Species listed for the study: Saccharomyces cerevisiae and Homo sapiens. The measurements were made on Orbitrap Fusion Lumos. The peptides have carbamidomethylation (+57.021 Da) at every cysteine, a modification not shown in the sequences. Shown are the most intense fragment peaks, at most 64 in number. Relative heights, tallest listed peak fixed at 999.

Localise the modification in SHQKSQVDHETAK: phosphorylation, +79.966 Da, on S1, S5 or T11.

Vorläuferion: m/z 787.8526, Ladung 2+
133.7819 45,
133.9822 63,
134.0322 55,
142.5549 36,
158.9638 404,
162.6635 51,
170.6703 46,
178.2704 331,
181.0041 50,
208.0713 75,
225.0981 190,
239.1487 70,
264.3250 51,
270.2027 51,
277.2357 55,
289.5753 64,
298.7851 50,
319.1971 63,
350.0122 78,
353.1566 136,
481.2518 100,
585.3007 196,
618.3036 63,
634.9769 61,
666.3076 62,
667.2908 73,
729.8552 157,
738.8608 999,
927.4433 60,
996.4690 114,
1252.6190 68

b2 at 225.0981, b3 at 353.1566 and b4 at 481.2518 will fit S5 but will not fit S1. y3 at 319.1971 and y5 at 585.3007 can be matched with the modification on S5, but not with it on T11. The modified site is S5, giving SHQKS[Phospho]QVDHETAK.

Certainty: 99%
Peak identities: 225.0981 -> b2, 319.1971 -> y3, 353.1566 -> b3, 481.2518 -> b4, 585.3007 -> y5, 667.2908 -> y11-NH3^2+, 738.8608 -> prec-H3PO4^2+, 996.4690 -> y9-H3PO4, 1252.6190 -> y11-H3PO4